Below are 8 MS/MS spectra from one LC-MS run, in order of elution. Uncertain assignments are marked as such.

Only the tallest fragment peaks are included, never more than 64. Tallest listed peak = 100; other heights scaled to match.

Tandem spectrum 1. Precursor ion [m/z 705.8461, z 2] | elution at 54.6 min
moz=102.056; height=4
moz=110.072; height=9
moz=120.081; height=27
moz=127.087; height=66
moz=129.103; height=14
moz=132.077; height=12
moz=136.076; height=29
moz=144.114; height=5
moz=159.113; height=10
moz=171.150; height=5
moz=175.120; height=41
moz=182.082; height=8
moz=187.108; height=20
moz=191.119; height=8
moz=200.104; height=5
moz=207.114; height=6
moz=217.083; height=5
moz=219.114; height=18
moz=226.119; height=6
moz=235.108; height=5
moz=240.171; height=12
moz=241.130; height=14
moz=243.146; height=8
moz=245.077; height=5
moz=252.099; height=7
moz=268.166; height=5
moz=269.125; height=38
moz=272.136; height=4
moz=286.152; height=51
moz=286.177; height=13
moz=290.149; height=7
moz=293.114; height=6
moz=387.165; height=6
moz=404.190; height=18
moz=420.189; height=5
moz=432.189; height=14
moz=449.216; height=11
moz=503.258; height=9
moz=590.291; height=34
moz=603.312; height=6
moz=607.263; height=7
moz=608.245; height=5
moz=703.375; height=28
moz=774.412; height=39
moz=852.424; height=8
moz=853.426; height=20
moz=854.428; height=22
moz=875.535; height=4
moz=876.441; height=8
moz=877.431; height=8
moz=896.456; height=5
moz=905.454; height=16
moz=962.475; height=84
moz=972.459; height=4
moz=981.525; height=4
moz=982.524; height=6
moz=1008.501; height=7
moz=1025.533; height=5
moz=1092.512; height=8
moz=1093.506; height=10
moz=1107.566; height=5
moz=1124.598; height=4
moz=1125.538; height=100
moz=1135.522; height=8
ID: NK(carb)YGMALSVGGDR, likely or (carb)-NKYGMALSVGGDR, unlikely
The fragments leave the site open.
Assigned peaks for the first candidate:
* 136.08 = Y immonium
* 159.11 = internal SV-CO
* 175.12 = y1
* 187.11 = internal SV
* 269.13 = b2-NH3
* 272.14 = y2-H2O
* 286.15 = b2
* 290.15 = y2
* 387.17 = y4-NH3
* 404.19 = y4
* 432.19 = b3-NH3
* 449.22 = b3
* 503.26 = y5
* 590.29 = y6
* 703.38 = y7
* 774.41 = y8
* 905.45 = y9
* 962.48 = y10
* 1125.54 = y11

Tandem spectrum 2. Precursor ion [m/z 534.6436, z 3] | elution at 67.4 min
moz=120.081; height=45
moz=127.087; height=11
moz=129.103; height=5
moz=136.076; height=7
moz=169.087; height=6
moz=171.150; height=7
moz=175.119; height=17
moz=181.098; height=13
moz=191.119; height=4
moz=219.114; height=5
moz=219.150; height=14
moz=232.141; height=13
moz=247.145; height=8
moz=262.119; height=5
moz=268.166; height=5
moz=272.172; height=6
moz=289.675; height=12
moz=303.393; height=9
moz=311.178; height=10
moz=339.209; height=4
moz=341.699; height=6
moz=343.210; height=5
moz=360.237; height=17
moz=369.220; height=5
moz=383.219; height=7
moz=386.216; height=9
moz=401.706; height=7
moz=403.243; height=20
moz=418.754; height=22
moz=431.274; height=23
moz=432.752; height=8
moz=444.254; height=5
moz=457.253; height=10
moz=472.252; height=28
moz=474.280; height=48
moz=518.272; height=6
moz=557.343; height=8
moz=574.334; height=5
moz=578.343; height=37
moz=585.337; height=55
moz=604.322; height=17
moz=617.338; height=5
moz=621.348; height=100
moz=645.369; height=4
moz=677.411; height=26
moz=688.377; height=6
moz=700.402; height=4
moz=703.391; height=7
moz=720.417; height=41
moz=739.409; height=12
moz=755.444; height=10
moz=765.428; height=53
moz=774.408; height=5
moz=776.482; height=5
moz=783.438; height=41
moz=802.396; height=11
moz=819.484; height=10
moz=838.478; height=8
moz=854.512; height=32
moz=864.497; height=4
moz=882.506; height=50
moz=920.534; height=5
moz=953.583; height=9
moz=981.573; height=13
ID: SRVEIPTVVFAK(carb)GR, probable
Chemical formula: C71H120N22O20; Calculated mass: 1600.9049 Da
Assigned peaks:
* 120.08 = F immonium
* 175.12 = y1
* 191.12 = internal FA-CO
* 219.11 = internal FA
* 219.15 = internal VF-CO
* 232.14 = y2
* 247.15 = internal VF
* 311.18 = y5²⁺
* 341.70 = b6²⁺
* 343.21 = b3
* 383.22 = b7-H2O²⁺
* 386.22 = y3-NH3
* 403.24 = y3
* 432.75 = b8-H2O²⁺
* 457.25 = y4-NH3
* 472.25 = b4
* 474.28 = y4
* 557.34 = a5
* 585.34 = b5
* 604.32 = y5-NH3
* 621.35 = y5
* 703.39 = y6-NH3
* 720.42 = y6
* 755.44 = a7
* 765.43 = b7-H2O
* 783.44 = b7
* 819.48 = y7
* 854.51 = a8
* 864.50 = b8-H2O
* 882.51 = b8
* 920.53 = y8
* 953.58 = a9
* 981.57 = b9

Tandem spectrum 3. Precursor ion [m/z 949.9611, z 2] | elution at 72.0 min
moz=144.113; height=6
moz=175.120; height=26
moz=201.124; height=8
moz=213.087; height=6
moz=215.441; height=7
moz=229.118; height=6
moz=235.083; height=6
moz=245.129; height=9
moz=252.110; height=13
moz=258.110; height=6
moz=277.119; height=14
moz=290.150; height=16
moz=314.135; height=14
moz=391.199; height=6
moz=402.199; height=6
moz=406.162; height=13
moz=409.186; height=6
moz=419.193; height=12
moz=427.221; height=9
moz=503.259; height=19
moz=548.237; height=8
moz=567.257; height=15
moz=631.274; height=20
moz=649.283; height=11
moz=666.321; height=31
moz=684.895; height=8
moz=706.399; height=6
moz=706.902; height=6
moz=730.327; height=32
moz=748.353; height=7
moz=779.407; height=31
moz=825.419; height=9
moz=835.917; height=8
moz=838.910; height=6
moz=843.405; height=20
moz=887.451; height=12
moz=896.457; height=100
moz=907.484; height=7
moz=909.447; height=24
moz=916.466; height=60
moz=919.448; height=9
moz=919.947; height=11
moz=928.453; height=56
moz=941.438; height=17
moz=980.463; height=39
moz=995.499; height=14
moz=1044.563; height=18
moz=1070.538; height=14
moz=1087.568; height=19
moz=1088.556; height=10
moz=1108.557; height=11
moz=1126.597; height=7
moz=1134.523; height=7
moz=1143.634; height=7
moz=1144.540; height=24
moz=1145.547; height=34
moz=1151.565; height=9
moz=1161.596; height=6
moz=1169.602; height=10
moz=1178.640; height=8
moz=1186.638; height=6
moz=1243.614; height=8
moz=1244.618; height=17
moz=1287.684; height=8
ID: AAFEETVK(carb)HLYSASM(ox)R, probable
Chemical formula: C82H127N23O27S; Calculated mass: 1897.8992 Da
Assigned peaks:
* 175.12 = y1
* 290.15 = b3
* 391.20 = a4
* 406.16 = internal FEE
* 409.19 = y3
* 419.19 = b4
* 503.26 = y5-CH4SO
* 548.24 = b5
* 567.26 = y5
* 631.27 = b6-H2O
* 649.28 = b6
* 666.32 = y6-CH4SO
* 730.33 = y6
* 748.35 = b7
* 779.41 = y7-CH4SO
* 843.41 = y7
* 916.47 = y8-CH4SO
* 919.45 = b8
* 941.44 = prec-NH3²⁺
* 980.46 = y8
* 1087.57 = y9-CH4SO
* 1151.57 = y9
* 1169.60 = b10
* 1186.64 = y10-CH4SO
* 1287.68 = y11-CH4SO

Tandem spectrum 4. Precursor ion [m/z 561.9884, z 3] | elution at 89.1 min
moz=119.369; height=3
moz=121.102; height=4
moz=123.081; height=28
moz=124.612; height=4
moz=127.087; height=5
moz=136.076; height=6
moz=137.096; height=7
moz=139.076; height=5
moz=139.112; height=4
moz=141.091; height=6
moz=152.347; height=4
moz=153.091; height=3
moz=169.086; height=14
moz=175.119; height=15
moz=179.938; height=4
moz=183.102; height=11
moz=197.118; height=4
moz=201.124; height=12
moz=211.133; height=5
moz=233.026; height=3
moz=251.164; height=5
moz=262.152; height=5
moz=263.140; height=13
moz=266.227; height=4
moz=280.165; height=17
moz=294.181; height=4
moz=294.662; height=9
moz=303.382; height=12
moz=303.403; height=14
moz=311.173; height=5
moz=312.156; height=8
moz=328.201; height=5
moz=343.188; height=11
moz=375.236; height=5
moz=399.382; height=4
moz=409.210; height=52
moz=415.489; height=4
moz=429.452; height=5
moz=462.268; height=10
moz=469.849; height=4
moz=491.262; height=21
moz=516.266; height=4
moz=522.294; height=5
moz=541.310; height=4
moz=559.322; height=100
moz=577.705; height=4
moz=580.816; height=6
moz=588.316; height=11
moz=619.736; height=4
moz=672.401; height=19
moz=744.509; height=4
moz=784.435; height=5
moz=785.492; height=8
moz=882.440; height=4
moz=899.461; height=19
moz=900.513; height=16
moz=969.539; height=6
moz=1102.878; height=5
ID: (carb)-KGVYPPVDILPSLSR, likely or K(carb)GVYPPVDILPSLSR, unlikely
The fragments leave the site open.
Assigned peaks for the first candidate:
* 136.08 = Y immonium
* 175.12 = y1
* 201.12 = internal SL
* 262.15 = y2
* 263.14 = internal VY
* 280.17 = y5²⁺
* 294.18 = internal PPV
* 294.66 = b5²⁺
* 311.17 = b3-NH3
* 312.16 = internal PVD
* 328.20 = b3
* 343.19 = b6²⁺
* 375.24 = y3
* 409.21 = internal PPVD
* 462.27 = y4
* 491.26 = b4
* 522.29 = internal PPVDI
* 541.31 = y5-H2O
* 559.32 = y5
* 588.32 = b5
* 672.40 = y6
* 784.44 = b7
* 785.49 = y7
* 882.44 = b8-NH3
* 899.46 = b8
* 900.51 = y8

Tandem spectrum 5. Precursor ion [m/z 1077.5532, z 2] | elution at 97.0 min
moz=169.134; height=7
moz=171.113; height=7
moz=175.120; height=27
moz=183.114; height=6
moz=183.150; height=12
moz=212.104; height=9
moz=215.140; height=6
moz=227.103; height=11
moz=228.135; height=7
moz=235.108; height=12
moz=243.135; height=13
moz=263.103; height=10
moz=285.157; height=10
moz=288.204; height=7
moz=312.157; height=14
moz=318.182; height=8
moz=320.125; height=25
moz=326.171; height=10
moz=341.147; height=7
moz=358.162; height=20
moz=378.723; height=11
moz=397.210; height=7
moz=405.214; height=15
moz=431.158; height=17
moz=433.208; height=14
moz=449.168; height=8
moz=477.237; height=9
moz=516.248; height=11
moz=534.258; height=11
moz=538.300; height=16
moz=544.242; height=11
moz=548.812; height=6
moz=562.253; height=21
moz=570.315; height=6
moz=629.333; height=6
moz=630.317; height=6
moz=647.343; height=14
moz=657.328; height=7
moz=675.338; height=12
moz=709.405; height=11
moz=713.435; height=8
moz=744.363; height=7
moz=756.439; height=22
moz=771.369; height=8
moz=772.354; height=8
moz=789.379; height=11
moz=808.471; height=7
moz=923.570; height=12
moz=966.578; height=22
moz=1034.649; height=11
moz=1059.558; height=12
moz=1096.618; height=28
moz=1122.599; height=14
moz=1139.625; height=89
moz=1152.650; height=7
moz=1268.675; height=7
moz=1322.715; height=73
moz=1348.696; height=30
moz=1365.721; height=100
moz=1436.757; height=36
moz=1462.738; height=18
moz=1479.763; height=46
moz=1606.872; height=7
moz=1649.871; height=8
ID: LEDFGINPD(cam)PSFVKSYIR, probable
Chemical formula: C99H148N24O30; Calculated mass: 2153.0793 Da
Assigned peaks:
* 175.12 = y1
* 215.14 = a2
* 243.14 = b2
* 285.16 = internal GIN
* 288.20 = y2
* 318.18 = internal FGI
* 320.13 = internal DFG
* 358.16 = b3
* 433.21 = internal DFGI
* 449.17 = internal EDFG
* 534.26 = a5
* 538.30 = y4
* 544.24 = b5-H2O
* 548.81 = y9²⁺
* 562.25 = b5
* 647.34 = a6
* 657.33 = b6-H2O
* 675.34 = b6
* 771.37 = b7-H2O
* 772.35 = b7-NH3
* 789.38 = b7
* 1096.62 = y9
* 1268.68 = y10
* 1348.70 = y11-NH3
* 1365.72 = y11
* 1462.74 = y12-NH3
* 1479.76 = y12
* 1649.87 = y14

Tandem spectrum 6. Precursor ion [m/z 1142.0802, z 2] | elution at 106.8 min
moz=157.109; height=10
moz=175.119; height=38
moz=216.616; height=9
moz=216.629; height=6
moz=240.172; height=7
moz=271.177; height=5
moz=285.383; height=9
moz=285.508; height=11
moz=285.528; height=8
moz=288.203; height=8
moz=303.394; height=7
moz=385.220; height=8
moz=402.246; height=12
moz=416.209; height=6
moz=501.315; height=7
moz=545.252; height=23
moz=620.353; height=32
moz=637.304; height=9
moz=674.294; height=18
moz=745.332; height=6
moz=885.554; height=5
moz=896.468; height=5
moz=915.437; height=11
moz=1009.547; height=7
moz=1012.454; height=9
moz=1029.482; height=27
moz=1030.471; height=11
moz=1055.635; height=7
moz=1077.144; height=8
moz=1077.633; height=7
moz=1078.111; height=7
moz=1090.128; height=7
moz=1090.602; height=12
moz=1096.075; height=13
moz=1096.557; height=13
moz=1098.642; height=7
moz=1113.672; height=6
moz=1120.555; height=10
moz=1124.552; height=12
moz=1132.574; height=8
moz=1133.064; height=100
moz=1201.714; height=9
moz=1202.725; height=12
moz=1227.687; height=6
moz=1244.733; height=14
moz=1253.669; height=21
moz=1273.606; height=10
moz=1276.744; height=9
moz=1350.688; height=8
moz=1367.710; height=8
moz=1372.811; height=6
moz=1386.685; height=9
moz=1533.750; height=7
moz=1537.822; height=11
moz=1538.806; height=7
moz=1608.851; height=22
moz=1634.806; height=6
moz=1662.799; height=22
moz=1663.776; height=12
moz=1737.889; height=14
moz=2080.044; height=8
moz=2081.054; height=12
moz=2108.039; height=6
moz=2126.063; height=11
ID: RC(cam)VEEAGLNPFLFEFANIR via the M+1 peak, confident
Chemical formula: C103H156N28O29S; Calculated mass: 2281.1314 Da
Assigned peaks:
* 157.11 = y1-H2O
* 175.12 = y1
* 271.18 = y2-NH3
* 288.20 = y2
* 385.22 = y3-NH3
* 402.25 = y3
* 416.21 = b3
* 545.25 = b4
* 620.35 = y5
* 637.30 = b11²⁺
* 674.29 = b5
* 745.33 = b6
* 896.47 = y7
* 915.44 = b8
* 1009.55 = y8
* 1012.45 = b9-NH3
* 1029.48 = b9
* 1132.57 = prec-H2O²⁺
* 1133.06 = prec-NH3²⁺
* 1253.67 = y10
* 1273.61 = b11
* 1350.69 = y11-NH3
* 1367.71 = y11
* 1386.69 = b12
* 1533.75 = b13
* 1537.82 = y13
* 1608.85 = y14
* 1634.81 = a14
* 1662.80 = b14
* 1737.89 = y15
* 2080.04 = a18
* 2081.05 = a18 iso1
* 2108.04 = b18

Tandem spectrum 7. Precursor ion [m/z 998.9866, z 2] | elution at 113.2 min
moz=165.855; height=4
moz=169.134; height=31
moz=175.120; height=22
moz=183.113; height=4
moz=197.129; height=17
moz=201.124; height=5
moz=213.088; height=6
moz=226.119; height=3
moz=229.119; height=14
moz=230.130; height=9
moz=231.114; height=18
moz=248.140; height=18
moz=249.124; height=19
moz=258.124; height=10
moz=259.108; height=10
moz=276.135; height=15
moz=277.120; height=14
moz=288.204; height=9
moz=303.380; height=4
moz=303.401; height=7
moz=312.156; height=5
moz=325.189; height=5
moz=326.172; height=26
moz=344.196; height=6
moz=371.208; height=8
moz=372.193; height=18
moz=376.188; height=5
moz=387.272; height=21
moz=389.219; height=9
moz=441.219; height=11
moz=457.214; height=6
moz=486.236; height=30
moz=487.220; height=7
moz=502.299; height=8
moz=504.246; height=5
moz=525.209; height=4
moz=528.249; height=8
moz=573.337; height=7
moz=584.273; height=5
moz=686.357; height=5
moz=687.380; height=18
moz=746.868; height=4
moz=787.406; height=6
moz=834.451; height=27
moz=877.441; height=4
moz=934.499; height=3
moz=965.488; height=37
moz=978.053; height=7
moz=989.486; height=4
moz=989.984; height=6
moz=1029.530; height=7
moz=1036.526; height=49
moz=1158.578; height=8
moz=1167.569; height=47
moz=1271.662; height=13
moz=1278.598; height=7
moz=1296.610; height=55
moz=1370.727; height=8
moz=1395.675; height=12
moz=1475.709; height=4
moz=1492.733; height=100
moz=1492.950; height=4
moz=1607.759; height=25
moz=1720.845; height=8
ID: QFLDPVEMAMFNADVIR via the M+1 peak, probable
Chemical formula: C89H138N22O26S2; Calculated mass: 1994.9594 Da
Assigned peaks:
* 169.13 = internal PV-CO
* 175.12 = y1
* 197.13 = internal PV
* 201.12 = internal LD-CO
* 213.09 = internal DP
* 229.12 = internal LD
* 248.14 = a2
* 258.12 = b2-H2O
* 259.11 = b2-NH3
* 276.14 = b2
* 288.20 = y2
* 312.16 = internal DPV
* 326.17 = internal LDP
* 371.21 = b3-H2O
* 372.19 = b3-NH3
* 376.19 = internal FLD
* 387.27 = y3
* 389.22 = b3
* 457.21 = internal PVEM
* 486.24 = b4-H2O
* 487.22 = b4-NH3
* 502.30 = y4
* 504.25 = b4
* 528.25 = internal PVEMA
* 573.34 = y5
* 584.27 = b5-NH3
* 687.38 = y6
* 746.87 = y13²⁺
* 834.45 = y7
* 965.49 = y8
* 989.49 = prec-H2O²⁺
* 989.98 = prec-NH3²⁺
* 1036.53 = y9
* 1167.57 = y10
* 1278.60 = y11-H2O
* 1296.61 = y11
* 1395.68 = y12
* 1475.71 = y13-NH3
* 1492.73 = y13
* 1607.76 = y14
* 1720.85 = y15

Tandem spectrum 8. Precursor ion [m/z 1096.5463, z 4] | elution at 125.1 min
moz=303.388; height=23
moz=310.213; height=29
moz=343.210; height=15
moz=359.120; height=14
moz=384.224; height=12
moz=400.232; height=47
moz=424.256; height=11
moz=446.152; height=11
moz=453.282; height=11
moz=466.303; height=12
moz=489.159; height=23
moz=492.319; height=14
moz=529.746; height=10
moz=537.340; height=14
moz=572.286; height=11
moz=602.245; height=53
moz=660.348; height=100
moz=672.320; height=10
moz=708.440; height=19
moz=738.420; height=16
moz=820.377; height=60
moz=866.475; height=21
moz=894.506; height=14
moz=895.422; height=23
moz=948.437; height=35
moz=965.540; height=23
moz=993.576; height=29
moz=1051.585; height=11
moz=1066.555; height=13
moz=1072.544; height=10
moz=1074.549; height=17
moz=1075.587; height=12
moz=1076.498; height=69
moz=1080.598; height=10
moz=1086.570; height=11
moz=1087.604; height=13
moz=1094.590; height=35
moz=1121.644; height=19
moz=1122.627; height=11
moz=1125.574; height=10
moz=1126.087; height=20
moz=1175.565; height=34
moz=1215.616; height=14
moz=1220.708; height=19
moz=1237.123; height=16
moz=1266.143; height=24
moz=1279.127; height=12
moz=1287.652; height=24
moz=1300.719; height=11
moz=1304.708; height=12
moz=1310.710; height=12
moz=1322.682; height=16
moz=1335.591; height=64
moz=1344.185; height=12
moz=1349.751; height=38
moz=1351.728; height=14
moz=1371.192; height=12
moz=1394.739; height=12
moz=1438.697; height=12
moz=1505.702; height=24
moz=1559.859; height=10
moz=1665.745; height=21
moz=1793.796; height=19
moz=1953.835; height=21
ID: AAIPLAKGE(co2)VQVEPIVVTIDENVC(cam)GAC(cam)GIC(cam)VQQC(cam)PYGAPR, unlikely
Assigned peaks:
* 310.21 = internal PIV
* 343.21 = y3
* 359.12 = internal DEN
* 400.23 = y4
* 466.30 = b5
* 537.34 = b6
* 660.35 = y6
* 820.38 = y7
* 948.44 = y8
* 1076.50 = y9
* 1122.63 = b11
* 1175.57 = y10
* 1335.59 = y11
* 1505.70 = y13
* 1665.75 = y14
* 1793.80 = y16
* 1953.84 = y17

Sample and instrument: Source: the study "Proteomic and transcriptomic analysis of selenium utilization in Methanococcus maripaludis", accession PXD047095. The sample under study is from Methanococcus maripaludis. Cell pellets lysed in urea/thiourea, reduced with DTT, alkylated with iodoacetamide, trypsin digested, ZipTip C18 desalted; nanoLC on Acclaim PepMap C18 with label-free DDA on a Q Exactive HF via NanoMate. The sample: strain: JJ (DSM 2067); genome: CP026606; material: cells; medium: McSe medium. Cleaved with trypsin. The data were collected using HCD fragmentation.